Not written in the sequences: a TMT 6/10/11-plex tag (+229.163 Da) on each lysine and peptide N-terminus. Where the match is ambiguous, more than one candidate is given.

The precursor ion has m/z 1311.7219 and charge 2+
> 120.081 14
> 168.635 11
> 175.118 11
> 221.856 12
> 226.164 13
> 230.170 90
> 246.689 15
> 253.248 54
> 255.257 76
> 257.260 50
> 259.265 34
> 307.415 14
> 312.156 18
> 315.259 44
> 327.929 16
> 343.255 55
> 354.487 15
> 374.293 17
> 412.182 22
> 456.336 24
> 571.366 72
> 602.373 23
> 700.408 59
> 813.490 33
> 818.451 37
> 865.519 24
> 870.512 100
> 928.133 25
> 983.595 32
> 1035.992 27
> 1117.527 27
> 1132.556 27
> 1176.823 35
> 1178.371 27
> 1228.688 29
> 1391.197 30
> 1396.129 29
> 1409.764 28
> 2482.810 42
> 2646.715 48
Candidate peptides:
1. LLDELGIPAQDVPVDQFTPLGR | 0.90
Calculated monoisotopic mass: 2621.4268 Da
Precursor mass error: +0.9 ppm
Explained intensity: 45%
Backbone bonds with an ion: 9 of 21
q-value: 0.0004
Protein match: isopentenyl-diphosphate Delta-isomerase (KIW84_033422, A0A9D4Y0M5)
Protein positions: 184-205
Precursor neutral mass: 2621.429 Da
Order taken from the database: P8-D15, Q16-G21
Assignments:
> 120.081 14 immonium F
> 168.635 11 unknown
> 175.118 11 y1
> 221.856 12 unknown
> 226.164 13 unknown
> 230.170 90 whole tag
> 246.689 15 unknown
> 253.248 54 unknown
> 255.257 76 unknown
> 257.260 50 unknown
> 259.265 34 unknown
> 307.415 14 unknown
> 312.156 18 DVP internal
> 315.259 44 a1
> 327.929 16 unknown
> 343.255 55 b1
> 354.487 15 unknown
> 374.293 17 unknown
> 412.182 22 PAQD internal
> 456.336 24 b2
> 571.366 72 b3
> 602.373 23 unknown
> 700.408 59 b4
> 813.490 33 b5
> 818.451 37 y7
> 865.519 24 unknown
> 870.512 100 b6
> 928.133 25 unknown
> 983.595 32 b7
> 1035.992 27 unknown
> 1117.527 27 unknown
> 1132.556 27 unknown
> 1176.823 35 unknown
> 1178.371 27 unknown
> 1228.688 29 unknown
> 1391.197 30 unknown
> 1396.129 29 unknown
> 1409.764 28 unknown
> 2482.810 42 unknown
> 2646.715 48 unknown

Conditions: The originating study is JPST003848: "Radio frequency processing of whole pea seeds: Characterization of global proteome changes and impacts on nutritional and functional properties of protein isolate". Species of origin: Lathyrus oleraceus subsp. oleraceus. The sample: material: seed protein isolate. Proteins were subjected to digestion with trypsin. These spectra were measured on Q Exactive.